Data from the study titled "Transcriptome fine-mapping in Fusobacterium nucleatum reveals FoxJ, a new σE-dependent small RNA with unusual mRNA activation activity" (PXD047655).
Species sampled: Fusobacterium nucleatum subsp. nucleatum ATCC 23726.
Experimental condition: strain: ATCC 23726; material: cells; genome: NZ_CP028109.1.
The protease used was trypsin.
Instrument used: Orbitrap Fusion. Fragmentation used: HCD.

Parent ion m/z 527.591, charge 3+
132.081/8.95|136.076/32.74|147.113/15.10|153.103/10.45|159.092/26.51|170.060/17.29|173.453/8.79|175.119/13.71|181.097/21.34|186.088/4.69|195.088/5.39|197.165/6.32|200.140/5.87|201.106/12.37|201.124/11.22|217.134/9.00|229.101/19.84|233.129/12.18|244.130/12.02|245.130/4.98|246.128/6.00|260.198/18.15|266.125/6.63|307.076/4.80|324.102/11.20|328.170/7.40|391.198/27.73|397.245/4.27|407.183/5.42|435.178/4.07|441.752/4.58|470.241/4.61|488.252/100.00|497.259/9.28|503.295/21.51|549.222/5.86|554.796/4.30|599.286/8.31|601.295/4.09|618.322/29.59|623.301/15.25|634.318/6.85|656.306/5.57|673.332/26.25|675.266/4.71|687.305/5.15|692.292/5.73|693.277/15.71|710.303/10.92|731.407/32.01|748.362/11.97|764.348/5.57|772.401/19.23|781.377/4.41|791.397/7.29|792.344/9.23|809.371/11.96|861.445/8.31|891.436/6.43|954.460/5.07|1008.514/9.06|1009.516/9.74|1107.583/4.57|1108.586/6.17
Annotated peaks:
mz,ion
488.252,y4
391.198,y3
159.092,immonium W
673.332,y6
772.401,y7
693.277,b7-NH3
147.113,y1
244.130,y2
809.371,b8
710.303,b7
792.344,b8-NH3
599.286,y5-NH3
266.125,internal AGH
549.222,b5-NH3
692.292,b7-H2O
656.306,y6-NH3
470.241,y4-H2O
781.377,a8
Top candidate: WAGHNSGVVGQPFN(-nh3)K
Match confidence: 75%
Also possible: anything else (25%)